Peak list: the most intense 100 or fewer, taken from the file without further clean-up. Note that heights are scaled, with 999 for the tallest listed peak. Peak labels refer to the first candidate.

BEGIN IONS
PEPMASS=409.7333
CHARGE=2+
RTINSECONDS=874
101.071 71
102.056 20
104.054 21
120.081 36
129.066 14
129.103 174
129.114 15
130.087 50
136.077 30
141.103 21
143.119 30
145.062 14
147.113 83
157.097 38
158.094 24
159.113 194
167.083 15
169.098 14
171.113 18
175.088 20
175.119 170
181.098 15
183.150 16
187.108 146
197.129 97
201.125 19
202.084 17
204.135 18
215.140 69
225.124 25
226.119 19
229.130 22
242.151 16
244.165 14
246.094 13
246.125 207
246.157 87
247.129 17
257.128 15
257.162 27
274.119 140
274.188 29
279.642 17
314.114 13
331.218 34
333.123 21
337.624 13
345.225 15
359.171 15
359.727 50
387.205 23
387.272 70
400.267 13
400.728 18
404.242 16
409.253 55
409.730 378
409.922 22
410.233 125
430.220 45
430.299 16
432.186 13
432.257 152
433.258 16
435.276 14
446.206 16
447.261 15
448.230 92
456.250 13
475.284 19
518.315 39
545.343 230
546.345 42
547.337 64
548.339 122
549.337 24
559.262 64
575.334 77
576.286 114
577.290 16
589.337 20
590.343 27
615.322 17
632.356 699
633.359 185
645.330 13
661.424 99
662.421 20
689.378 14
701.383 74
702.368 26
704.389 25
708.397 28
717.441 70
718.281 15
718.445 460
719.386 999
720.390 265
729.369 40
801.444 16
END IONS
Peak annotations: 175.119: y1 +R, 274.188: y2 +V, 387.272: y3 +I, 518.315: y4 +M, 575.334: y5 +G, 632.356: y6 +G, 719.386: y7 +S, 187.108: b2 +VS, 158.094: y1-17, 257.162: y2-17, 701.383: y7-18, 702.368: y7-17, 169.098: b2-18, 226.119: b3-18, 159.113: a2, 400.728: precursor-18^2, 409.730: precursor^2, 145.062: int SG, 202.084: int SGG, 333.123: int SGGM, 104.054: M immonium, 129.114: R immonium, 410.233: precursor^2 13C, 633.359: y6 13C, 720.390: y7 13C
First choice: VSGGMIVR
Probability correct: 99%
Elemental formula: C34H63N11O10S
Share of listed intensity explained: 50%
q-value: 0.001
Source protein: Small ribosomal subunit protein uS11 (rps11, Q6LXM9)
Residues: 33-40
Organism: Methanococcus maripaludis

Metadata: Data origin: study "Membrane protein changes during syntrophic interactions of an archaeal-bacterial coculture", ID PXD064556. Organisms in this study: Nitratidesulfovibrio vulgaris str. Hildenborough and Methanococcus maripaludis S2. Sample conditions: treatment: monoculture; material: whole cells; medium: CCMA medium, anaerobic, 37 °C; time: stationary phase. Peptides were generated by digestion with trypsin. The fragmentation method was HCD, and the measurements were made on Orbitrap Exploris 480.